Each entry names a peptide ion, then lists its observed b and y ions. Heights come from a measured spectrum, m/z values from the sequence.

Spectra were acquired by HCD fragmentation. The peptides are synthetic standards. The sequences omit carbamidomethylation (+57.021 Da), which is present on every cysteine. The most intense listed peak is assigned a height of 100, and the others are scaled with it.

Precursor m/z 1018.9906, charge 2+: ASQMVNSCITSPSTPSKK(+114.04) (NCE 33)
261.156 Th / 12.0 <y1>
287.135 Th / 36.0 <b3>
389.251 Th / 11.0 <y2>
418.175 Th / 27.0 <b4>
476.283 Th / 9.0 <y3>
517.244 Th / 10.0 <b5>
573.336 Th / 100.0 <y4>
631.287 Th / 5.0 <b6>
674.383 Th / 13.0 <y5>
718.319 Th / 7.0 <b7>
761.415 Th / 5.0 <y6>
858.468 Th / 74.0 <y7>
945.500 Th / 30.0 <y8>
991.434 Th / 4.0 <b9>
1046.548 Th / 39.0 <y9>
1159.632 Th / 14.0 <y10>
1319.662 Th / 17.0 <y11>
1406.694 Th / 23.0 <y12>
1520.737 Th / 42.0 <y13>
1619.806 Th / 14.0 <y14>

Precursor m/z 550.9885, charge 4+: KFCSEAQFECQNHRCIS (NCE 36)
106.050 Th / 70.8 <y1>
110.071 Th / 90.3 <imm H>
219.134 Th / 2.4 <y2>
276.171 Th / 12.2 <b2>
326.642 Th / 9.8 <b5^2>
362.160 Th / 9.8 <b6^2>
379.165 Th / 4.9 <y3>
393.687 Th / 7.3 <y6^2>
436.201 Th / 34.2 <b3>
450.861 Th / 4.9 <y10^3>
457.717 Th / 7.3 <y7^2>
523.233 Th / 31.7 <b4>
535.266 Th / 39.0 <y4>
537.732 Th / 61.0 <y8^2>
602.253 Th / 53.7 <y9^2>
652.276 Th / 70.8 <b5>
672.325 Th / 26.8 <y5>
675.788 Th / 100.0 <y10^2>
723.313 Th / 36.6 <b6>
739.817 Th / 12.2 <y11^2>
775.335 Th / 12.2 <y12^2>
786.368 Th / 19.5 <y6>
851.372 Th / 9.8 <b7>
914.426 Th / 12.2 <y7>
1074.457 Th / 7.3 <y8>
1203.499 Th / 2.4 <y9>

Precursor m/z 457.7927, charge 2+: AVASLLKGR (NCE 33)
171.113 Th / 40.0 <b2>
175.119 Th / 8.0 <y1>
232.140 Th / 9.0 <y2>
242.150 Th / 8.0 <b3>
293.705 Th / 4.0 <y5^2>
329.182 Th / 4.0 <b4>
337.221 Th / 15.0 <y6^2>
360.235 Th / 18.0 <y3>
372.740 Th / 29.0 <y7^2>
422.274 Th / 9.0 <y8^2>
473.319 Th / 31.0 <y4>
586.404 Th / 18.0 <y5>
673.436 Th / 42.0 <y6>
744.473 Th / 100.0 <y7>
843.541 Th / 2.0 <y8>

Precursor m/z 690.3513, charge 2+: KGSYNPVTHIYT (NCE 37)
120.066 Th / 2.0 <y1>
186.124 Th / 4.0 <b2>
273.156 Th / 3.0 <b3>
283.129 Th / 13.0 <y2>
324.161 Th / 5.0 <b6^2>
373.695 Th / 3.0 <b7^2>
424.219 Th / 12.0 <b8^2>
436.219 Th / 6.0 <b4>
492.749 Th / 43.0 <b9^2>
549.291 Th / 6.0 <b10^2>
550.262 Th / 24.0 <b5>
634.320 Th / 3.0 <y5>
647.315 Th / 4.0 <b6>
733.388 Th / 2.0 <y6>
746.383 Th / 24.0 <b7>
847.431 Th / 100.0 <b8>
944.484 Th / 2.0 <y8>
984.490 Th / 44.0 <b9>
1097.574 Th / 5.0 <b10>
1251.600 Th / 2.0 <y11>